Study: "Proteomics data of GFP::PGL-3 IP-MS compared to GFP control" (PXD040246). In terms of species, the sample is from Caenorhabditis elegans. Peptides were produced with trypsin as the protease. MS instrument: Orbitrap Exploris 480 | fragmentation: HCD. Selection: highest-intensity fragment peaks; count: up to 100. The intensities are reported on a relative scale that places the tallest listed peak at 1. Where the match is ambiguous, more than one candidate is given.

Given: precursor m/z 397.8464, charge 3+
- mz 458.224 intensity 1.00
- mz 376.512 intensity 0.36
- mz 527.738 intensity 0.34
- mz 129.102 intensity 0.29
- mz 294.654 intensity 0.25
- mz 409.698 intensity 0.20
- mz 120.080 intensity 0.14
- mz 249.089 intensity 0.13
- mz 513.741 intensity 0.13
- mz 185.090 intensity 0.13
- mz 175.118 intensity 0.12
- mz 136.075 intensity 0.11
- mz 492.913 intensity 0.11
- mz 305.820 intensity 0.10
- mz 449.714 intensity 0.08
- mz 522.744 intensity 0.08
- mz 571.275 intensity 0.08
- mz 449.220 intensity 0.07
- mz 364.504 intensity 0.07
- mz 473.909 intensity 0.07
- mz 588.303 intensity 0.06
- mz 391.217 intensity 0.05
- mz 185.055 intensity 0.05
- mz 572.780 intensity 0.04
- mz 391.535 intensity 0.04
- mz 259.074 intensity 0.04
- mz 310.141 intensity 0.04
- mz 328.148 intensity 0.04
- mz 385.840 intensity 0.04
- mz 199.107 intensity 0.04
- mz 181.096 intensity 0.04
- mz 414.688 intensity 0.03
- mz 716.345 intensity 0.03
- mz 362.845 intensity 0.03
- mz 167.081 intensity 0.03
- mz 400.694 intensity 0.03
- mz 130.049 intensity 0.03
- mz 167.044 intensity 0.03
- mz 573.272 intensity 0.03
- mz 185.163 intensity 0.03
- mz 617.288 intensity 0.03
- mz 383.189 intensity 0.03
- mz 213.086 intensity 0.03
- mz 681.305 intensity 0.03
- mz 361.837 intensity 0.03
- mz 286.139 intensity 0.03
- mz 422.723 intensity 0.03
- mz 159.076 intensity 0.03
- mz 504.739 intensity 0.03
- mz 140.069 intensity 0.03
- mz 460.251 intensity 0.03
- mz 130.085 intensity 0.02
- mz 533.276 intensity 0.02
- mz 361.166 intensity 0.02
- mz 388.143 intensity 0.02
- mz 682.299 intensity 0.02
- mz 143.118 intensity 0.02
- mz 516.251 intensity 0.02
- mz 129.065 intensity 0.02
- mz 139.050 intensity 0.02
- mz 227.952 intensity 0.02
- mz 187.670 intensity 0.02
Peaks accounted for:
175.118,y1
588.303,y4
294.654,y4++
409.698,y6++
458.224,y7++
305.820,y7+++
522.744,y8++
571.275,y4-NH3
286.139,y4-NH3++
400.694,y6-H2O++
449.220,y7-H2O++
449.714,y7-NH3++
513.741,y8-H2O++
213.086,b2-CH4SO
259.074,b2-H2O
310.141,b3-CH4SO
249.089,a2
376.512,precursor-CH4SO+++
181.096,int. PT-H2O
199.107,int. PT
328.148,int. EPT
Rank 1: M[Oxidation]EPTEPC[Carbamidomethyl]RR
Confidence in the match: near certain, 98%
PTMs: oxidation on M1 and carbamidomethylation on C7
Share of listed intensity explained: 57%
Bond coverage: 5 of 8
Protein match: ATP-dependent RNA helicase glh-4 (glh-4, O76743)
Residues: 661-669
Taxon: Caenorhabditis elegans
Order not fixed by the main ion series: T4-E5, P6-R8